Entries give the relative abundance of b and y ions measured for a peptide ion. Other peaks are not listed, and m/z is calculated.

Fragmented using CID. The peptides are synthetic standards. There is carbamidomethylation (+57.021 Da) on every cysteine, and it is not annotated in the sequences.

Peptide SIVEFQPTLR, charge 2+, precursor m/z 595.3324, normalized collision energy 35
175.119	2	y1
201.123	15	b2
288.203	3	y2
300.192	15	b3
381.219	3	y6++
389.251	2	y3
429.234	21	b4
445.740	1	y7++
486.303	100	y4
495.274	91	y8++
551.816	2	y9++
576.303	21	b5
614.362	41	y5
704.361	36	b6
761.430	54	y6
801.414	1	b7
890.473	42	y7
902.462	1	b8
989.541	32	y8
1015.546	4	b9

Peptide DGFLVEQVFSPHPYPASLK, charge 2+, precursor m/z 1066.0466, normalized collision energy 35
320.124	7	b3
347.229	3	y3
418.266	2	y4
433.208	10	b4
515.319	40	y5
532.277	13	b5
661.319	9	b6
671.861	2	y12++
678.382	7	y6
727.359	6	b13++
735.891	3	y13++
775.435	73	y7
789.378	13	b7
800.412	13	y14++
808.891	1	b14++
849.946	16	y15++
888.446	32	b8
892.936	3	b16++
906.488	15	y16++
912.494	27	y8
936.452	5	b17++
980.022	6	y17++
992.994	4	b18++
1008.533	64	y18++
1009.547	98	y9
1035.515	30	b9
1096.579	74	y10
1122.547	15	b10
1219.599	2	b11
1243.647	100	y11
1342.715	37	y12
1356.658	44	b12
1453.711	16	b13
1470.774	21	y13
1599.817	35	y14
1616.774	34	b14
1698.885	9	y15
1784.864	6	b16
1871.896	3	b17
1984.980	5	b18

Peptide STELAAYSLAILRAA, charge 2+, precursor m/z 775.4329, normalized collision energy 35
317.193	5	y3
318.130	1	b3
430.277	5	y4
431.214	2	b4
502.251	3	b5
524.811	1	y10++
543.361	6	y5
560.330	1	y11++
573.288	6	b6
614.398	12	y6
681.393	4	y13++
695.390	99	b13++
727.482	6	y7
730.909	100	b14++
731.917	30	y14++
736.351	5	b7
814.515	3	y8
823.383	2	b8
936.467	5	b9
977.578	2	y9
1007.504	4	b10
1048.615	3	y10
1119.652	2	y11
1120.589	5	b11
1232.736	2	y12
1233.672	7	b12
1389.774	4	b13

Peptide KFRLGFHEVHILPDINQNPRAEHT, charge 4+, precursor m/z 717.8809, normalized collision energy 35
237.458	2	y6+++
257.124	2	y2
356.172	1	y9+++
412.704	1	y7++
432.272	1	b3
443.756	5	b7++
455.591	1	b11+++
457.204	2	y4
476.733	3	y8++
493.286	3	b12+++
508.277	13	b8++
525.637	2	b13+++
533.755	2	y9++
539.950	3	y14+++
545.356	2	b4
557.811	33	b9++
563.979	6	b14+++
585.636	18	y15+++
590.297	23	y10++
601.674	4	b15+++
602.377	2	b5
613.305	18	y5
618.659	16	y16+++
626.341	31	b10++
639.688	16	b16+++
647.810	5	y11++
661.673	8	y17+++
682.883	50	b11++
696.337	55	y12++
707.359	1	y18+++
710.358	10	y6
739.425	83	b12++
749.446	4	b6
752.879	41	y13++
756.382	2	y19+++
775.389	2	y20+++
787.951	3	b13++
804.773	5	b20+++
809.421	26	y14++
813.084	2	y21+++
824.401	8	y7
828.452	6	b21+++
845.465	50	b14++
871.466	100	b22+++
877.950	20	y15++
886.505	6	b7
902.007	17	b15++
914.140	5	y23+++
917.153	18	b23+++
927.484	6	y16++
952.460	5	y8
959.028	12	b16++
992.006	2	y17++
1015.547	18	b8
1023.058	3	b17++
1066.502	3	y9
1080.079	5	b18++
1114.616	13	b9
1179.587	1	y10
1391.666	2	y12

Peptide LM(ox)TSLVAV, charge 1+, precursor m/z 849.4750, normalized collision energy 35
261.127	3	b2
362.174	8	b3
401.276	4	y4
449.206	5	b4
488.308	3	y5
562.291	22	b5
589.356	8	y6
661.359	92	b6
732.396	100	b7